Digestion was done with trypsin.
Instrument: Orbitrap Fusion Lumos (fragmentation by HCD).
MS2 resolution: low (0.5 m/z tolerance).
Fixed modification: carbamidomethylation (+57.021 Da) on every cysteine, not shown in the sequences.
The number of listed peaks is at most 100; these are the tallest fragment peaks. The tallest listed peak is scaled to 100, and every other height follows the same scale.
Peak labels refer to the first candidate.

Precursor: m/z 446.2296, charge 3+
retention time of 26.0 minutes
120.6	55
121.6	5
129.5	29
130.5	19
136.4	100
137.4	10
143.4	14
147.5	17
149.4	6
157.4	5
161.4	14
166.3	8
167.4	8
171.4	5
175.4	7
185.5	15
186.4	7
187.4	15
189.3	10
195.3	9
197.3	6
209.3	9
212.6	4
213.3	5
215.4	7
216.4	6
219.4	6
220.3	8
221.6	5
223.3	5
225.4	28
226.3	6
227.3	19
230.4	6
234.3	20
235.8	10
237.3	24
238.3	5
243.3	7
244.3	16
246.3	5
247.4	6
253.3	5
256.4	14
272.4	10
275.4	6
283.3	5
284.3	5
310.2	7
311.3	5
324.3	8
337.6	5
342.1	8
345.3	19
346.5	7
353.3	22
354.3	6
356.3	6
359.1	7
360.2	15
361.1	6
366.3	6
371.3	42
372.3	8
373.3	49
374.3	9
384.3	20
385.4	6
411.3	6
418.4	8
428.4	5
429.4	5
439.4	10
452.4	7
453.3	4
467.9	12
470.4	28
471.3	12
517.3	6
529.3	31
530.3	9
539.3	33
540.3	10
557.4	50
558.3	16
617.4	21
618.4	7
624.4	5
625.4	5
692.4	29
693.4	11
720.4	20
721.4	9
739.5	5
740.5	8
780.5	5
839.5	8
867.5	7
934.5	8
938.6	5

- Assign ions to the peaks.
  immonium Y: 136.4
b3++: 187.4
y2: 234.3
b4++ or y4++: 235.8
b2: 244.3
a3: 345.3
y3-H2O: 353.3
b3-NH3: 356.3
y3: 371.3
y3 isotope: 372.3
b3: 373.3
b3 isotope: 374.3
y4 or b4: 470.4
b5-H2O: 539.3
b5-H2O isotope: 540.3
b5: 557.4
b5 isotope: 558.3
y5: 617.4
y5 isotope: 618.4
b6: 720.4
b6 isotope: 721.4
y6: 780.5

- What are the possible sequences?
  SREPSYFVHSK - 99%

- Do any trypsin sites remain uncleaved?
  The peptide has 1, after R2.

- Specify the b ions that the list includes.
  b2, b3, b5 and b6.